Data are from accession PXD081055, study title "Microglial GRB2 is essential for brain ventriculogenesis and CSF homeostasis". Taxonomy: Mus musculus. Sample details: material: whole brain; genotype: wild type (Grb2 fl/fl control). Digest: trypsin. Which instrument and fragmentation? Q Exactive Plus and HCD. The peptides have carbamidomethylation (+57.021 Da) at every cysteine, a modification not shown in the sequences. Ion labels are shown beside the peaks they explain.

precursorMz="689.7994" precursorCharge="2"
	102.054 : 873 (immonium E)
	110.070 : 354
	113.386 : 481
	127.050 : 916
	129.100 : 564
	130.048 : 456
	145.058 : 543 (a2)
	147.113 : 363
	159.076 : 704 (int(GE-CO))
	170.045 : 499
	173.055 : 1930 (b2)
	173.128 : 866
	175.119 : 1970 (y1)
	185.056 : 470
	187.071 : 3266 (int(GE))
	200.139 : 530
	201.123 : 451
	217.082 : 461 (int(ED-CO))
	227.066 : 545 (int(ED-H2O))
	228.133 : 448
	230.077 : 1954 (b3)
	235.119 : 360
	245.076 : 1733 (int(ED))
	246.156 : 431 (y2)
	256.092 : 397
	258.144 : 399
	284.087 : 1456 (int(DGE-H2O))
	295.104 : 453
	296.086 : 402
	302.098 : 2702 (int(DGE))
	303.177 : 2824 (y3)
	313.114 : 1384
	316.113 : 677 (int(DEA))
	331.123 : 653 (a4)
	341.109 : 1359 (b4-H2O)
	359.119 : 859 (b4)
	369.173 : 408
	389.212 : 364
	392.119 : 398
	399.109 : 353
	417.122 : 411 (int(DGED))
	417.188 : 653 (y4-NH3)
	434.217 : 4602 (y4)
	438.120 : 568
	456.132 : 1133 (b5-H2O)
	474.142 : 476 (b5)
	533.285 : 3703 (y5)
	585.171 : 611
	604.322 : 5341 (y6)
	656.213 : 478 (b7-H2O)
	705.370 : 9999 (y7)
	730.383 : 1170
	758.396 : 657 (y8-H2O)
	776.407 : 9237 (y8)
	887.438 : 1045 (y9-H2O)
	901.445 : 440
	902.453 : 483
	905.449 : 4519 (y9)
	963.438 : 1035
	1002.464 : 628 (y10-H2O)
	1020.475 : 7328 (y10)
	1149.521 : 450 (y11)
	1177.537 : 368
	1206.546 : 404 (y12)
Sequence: GDGEDEATAVMGAR, 99%
Elemental formula: C53H87N17O24S
Theoretical neutral mass: 1377.5831 Da
Explained intensity: 83%
Backbone bonds with an ion: 12 of 13
From protein: Reticulon-1 (Rtn1, Q8K0T0)
Protein positions: 26-39
Species: Mus musculus
Observed mass: 1377.584 Da
Order taken from the database: G1-D2